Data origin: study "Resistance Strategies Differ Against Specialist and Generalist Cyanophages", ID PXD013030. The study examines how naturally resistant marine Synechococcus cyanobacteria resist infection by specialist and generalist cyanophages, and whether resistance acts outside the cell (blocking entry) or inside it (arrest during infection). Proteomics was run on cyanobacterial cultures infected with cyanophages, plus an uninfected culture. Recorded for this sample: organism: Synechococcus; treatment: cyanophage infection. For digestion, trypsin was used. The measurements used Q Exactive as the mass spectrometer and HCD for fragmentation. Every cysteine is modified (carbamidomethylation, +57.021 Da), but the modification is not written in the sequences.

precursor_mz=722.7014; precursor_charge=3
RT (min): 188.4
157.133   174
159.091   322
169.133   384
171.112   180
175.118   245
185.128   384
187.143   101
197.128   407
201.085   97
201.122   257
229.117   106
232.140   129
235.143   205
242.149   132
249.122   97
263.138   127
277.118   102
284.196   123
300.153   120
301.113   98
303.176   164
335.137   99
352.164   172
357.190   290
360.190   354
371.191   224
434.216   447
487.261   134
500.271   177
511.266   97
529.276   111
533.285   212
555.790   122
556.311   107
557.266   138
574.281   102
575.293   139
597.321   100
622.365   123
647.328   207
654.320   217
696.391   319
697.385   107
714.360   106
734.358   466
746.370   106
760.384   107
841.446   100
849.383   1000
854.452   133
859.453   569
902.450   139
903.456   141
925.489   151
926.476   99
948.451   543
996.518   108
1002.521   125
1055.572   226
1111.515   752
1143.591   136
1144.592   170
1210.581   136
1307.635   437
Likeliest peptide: IAVTDPVYPVYVDSNVMAGR 0.99
Modifications: none; Chemical formula: C97H152N24O30S; Intensity explained: 68%; Backbone bonds with an ion: 17 of 19; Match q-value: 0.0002; Observed mass: 2165.082 Da
Fragment assignments: y1 175.12, y2 232.14, y3 303.18, y4 434.22, y5 533.29, y6 647.33, y7 734.36, y8 849.38, y9 948.45, y10 1111.52, y11 1210.58, y12 1307.64, y12^2+ 654.32, b2 185.13, b3 284.20, b5 500.27, b6 597.32, b7 696.39, b8 859.45, b10 1055.57, b8-18 841.45, a2 157.13, internal PV-28 169.13, internal AV 171.11, internal PV 197.13, internal VT 201.12, internal VY-28 235.14, internal VY 263.14, internal PVY 360.19, internal PVYPV 556.31, internal PVYVD 574.28